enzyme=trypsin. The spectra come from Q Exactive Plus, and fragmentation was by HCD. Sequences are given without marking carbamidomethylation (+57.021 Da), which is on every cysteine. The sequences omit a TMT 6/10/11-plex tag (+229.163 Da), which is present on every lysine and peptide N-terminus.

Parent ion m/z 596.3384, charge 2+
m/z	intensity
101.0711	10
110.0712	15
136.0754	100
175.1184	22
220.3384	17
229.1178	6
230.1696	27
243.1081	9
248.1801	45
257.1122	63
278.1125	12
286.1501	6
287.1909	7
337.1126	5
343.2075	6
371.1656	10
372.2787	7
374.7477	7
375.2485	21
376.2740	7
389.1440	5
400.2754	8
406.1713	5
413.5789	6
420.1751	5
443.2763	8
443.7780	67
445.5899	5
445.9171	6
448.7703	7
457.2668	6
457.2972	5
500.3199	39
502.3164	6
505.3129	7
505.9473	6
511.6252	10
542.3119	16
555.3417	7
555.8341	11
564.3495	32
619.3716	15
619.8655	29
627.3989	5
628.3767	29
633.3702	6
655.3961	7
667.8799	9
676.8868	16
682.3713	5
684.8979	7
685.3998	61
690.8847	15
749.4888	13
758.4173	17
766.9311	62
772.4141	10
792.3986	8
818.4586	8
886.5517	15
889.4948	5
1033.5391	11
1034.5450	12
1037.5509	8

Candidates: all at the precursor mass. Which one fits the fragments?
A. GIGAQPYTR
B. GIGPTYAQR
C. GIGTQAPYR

Selected: B, GIGPTYAQR.

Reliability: 99%
Explained peaks: 101.0711 Imm-Q; 136.0754 Imm-Y; 175.1184 y1; 230.1696 cleaved tag; 286.1501 y2-17; 287.1909 b1; 372.2787 a2; 400.2754 b2; 457.2972 b3; 627.3989 a5; 655.3961 b5; 792.3986 y7; 818.4586 b6; 889.4948 b7